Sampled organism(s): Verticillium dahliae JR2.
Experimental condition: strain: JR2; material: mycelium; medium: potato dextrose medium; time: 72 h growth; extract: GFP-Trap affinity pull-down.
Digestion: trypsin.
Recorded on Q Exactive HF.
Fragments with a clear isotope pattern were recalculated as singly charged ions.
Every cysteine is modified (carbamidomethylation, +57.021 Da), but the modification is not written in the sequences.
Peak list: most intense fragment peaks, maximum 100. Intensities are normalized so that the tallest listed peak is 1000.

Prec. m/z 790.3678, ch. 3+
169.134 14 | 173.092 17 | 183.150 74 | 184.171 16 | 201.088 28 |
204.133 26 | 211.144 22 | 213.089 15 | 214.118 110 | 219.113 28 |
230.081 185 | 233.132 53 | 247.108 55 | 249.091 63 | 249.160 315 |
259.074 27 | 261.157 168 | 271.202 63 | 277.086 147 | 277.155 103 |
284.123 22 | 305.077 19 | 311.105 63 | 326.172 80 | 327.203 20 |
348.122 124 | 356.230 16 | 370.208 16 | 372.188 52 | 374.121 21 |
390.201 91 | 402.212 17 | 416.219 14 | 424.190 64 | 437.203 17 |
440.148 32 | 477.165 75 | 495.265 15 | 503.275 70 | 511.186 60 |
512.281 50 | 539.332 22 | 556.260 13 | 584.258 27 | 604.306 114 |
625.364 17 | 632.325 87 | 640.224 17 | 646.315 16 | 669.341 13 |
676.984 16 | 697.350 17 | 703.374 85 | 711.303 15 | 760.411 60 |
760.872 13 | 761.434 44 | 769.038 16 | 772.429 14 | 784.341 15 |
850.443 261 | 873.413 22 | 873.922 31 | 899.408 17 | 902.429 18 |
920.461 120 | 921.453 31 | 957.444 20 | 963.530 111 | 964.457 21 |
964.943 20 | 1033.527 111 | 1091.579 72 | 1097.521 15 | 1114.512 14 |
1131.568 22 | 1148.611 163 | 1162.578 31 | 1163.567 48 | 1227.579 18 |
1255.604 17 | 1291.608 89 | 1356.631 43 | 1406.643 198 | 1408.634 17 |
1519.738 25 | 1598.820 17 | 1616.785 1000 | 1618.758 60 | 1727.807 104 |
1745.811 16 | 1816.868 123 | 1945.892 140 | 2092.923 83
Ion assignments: y2+ = 204.13; y3+ = 261.16; y4+ = 390.20; y5+ = 503.28; y6+ = 632.33; y7+ = 760.41; y8+ = 920.46; y9+ = 1033.53; y10+ = 1162.58; y11+ = 1291.61; y11++ = 646.32; y12+ = 1406.64; y13+ = 1519.74; y14+ = 1616.79; y15+ = 1745.81; y15++ = 873.41; y16+ = 1816.87; y17+ = 1945.89; y18+ = 2092.92; b2+ = 277.16; b3+ = 424.19; y4-H2O+ = 372.19; y8-H2O+ = 902.43; y15-H2O+ = 1727.81; y17-H2O++ = 964.46; y17-NH3++ = 964.94; a2+ = 249.16; precursor-CH4SO+++ = 769.04; internal EA-CO = 173.09; internal PI-CO = 183.15; internal EA = 201.09; internal PI = 211.14; internal M[Oxidation]E-CO = 249.09; internal M[Oxidation]E-H2O = 259.07; internal M[Oxidation]E = 277.09; internal YM[Oxidation] = 311.11; internal PID = 326.17; internal M[Oxidation]EA = 348.12; internal DEE = 374.12; internal YM[Oxidation]E = 440.15; internal M[Oxidation]EAE = 477.17; internal YM[Oxidation]EA = 511.19; internal PIDEE = 584.26; y15++ 13C = 873.92
Sequence: IYM[Oxidation]EAEPIDEELCKEIEGGK - almost certain, 99%
Modified residues: oxidation on M3
Theoretical neutral mass: 2368.0814 Da
Precursor error: +0.1 ppm
Matched intensity: 66%
Cleavages seen: 17 of 19
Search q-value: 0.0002
Source protein: Elongation factor 2 (BJF96_g2398, A0A2J8CTE7)
Position in protein: 587-606
Organism: Verticillium dahliae
Observed mass: 2368.082 Da